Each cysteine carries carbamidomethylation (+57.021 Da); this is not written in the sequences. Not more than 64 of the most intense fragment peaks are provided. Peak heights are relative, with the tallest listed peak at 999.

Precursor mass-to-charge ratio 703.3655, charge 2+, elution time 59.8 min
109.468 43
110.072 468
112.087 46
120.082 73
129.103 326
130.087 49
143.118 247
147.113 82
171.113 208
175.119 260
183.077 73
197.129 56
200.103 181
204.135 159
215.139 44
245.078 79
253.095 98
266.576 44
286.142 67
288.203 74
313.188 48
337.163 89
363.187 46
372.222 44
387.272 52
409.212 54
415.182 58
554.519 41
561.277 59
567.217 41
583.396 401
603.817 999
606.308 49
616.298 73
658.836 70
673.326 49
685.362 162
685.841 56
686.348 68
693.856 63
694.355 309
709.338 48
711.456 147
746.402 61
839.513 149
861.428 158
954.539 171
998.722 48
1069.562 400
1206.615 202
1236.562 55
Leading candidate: AQHDDQQPVVLR (prob. 99%)
Elemental formula: C59H96N20O20 | Calculated mass: 1404.7110 Da | Error: +3.9 ppm | Explained intensity: 62% | Bonds covered: 9 of 11 | Protein match: Arf-GAP with Rho-GAP domain, ANK repeat and PH domain-containing protein 3 (ARAP3, Q8WWN8) | Protein positions: 1323-1334 | Protein's organism: Homo sapiens | Measured neutral mass: 1404.716 Da | Order not shown by the fragments: A1-Q2, P8-V9
Matched peaks: 110.072 -> imm H | 112.087 -> imm R-NH3 | 175.119 -> y(1) | 183.077 -> b(2)-NH3 | 197.129 -> internal PV | 200.103 -> b(2) | 253.095 -> internal HD | 288.203 -> y(2) | 337.163 -> b(3) | 387.272 -> y(3) | 567.217 -> b(5) | 583.396 -> y(5) | 603.817 -> y(10)^2 | 658.836 -> y(11)-H2O^2 | 694.355 -> parent-H2O^2 | 711.456 -> y(6) | 839.513 -> y(7) | 954.539 -> y(8) | 1069.562 -> y(9) | 1206.615 -> y(10)

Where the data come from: organism=Homo sapiens. Sample details: material: cell line; strain: TYKNU. Digestion: trypsin. These are HCD spectra.